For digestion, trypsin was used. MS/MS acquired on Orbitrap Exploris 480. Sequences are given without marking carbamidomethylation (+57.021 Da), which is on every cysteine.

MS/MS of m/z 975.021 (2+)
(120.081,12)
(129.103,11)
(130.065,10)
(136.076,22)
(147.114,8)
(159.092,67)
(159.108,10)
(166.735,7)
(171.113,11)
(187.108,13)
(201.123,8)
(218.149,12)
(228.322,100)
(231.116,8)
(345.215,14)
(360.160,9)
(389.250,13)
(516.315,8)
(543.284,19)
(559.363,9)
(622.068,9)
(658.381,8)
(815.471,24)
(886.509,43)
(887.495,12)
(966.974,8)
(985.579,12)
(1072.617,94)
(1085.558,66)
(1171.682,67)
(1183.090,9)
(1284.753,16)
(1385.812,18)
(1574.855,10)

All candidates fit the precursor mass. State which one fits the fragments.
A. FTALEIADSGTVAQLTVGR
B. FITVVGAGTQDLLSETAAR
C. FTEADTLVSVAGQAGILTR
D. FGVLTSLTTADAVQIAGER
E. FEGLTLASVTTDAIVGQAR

Option C, FTEADTLVSVAGQAGILTR.

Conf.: 0.99
Marked peaks: imm. F (120.081) | int. VA (171.113) | int. VS (187.108) | b2-H2O (231.116) | b3-H2O (360.160) | y3 (389.250) | y5 (559.363) | y8 (815.471) | y9 (886.509) | y10 (985.579) | y11 (1072.617) | y12 (1171.682) | y13 (1284.753) | y14 (1385.812)